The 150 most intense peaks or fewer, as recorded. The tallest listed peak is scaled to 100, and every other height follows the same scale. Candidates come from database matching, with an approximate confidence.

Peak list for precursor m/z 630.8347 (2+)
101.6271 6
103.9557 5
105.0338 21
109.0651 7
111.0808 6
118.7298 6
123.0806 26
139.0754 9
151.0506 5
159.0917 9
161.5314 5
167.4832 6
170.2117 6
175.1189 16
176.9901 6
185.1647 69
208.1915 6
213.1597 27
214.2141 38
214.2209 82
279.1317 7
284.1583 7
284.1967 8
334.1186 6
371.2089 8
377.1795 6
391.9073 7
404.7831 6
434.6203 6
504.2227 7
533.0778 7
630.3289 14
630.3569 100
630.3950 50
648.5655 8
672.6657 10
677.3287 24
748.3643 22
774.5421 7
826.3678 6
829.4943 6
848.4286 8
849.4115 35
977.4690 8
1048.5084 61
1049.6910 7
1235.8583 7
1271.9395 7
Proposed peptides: {"LVAQTAMELER": "99%"}
PTMs: none
Monoisotopic mass: 1259.6544 Da
Explained intensity: 33%
Cleavages seen: 6 of 10
Neutral mass: 1259.655 Da
Marked peaks: y1 = 175.1189, a2 = 185.1647, b2 = 213.1597, b3 = 284.1967, y5 = 677.3287, y6 = 748.3643, y7 = 849.4115, y8 = 977.4690, y9 = 1048.5084

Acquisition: In terms of species, the sample is from Synechocystis sp. PCC 6803. High-density culture, rhamnose induction 24 h, bead lysis, DDM solubilisation, anti-FLAG M2 co-IP, FLAG peptide elution; Lys-C/trypsin digestion, StageTip cleanup; EASY-nLC 1200 C18 36 min gradient, Q Exactive HF DDA top7 HCD. Enzyme: trypsin. Instrument of acquisition: Q Exactive HF. Multiply charged fragments may be listed at their singly charged m/z, since the data were charge-deconvoluted.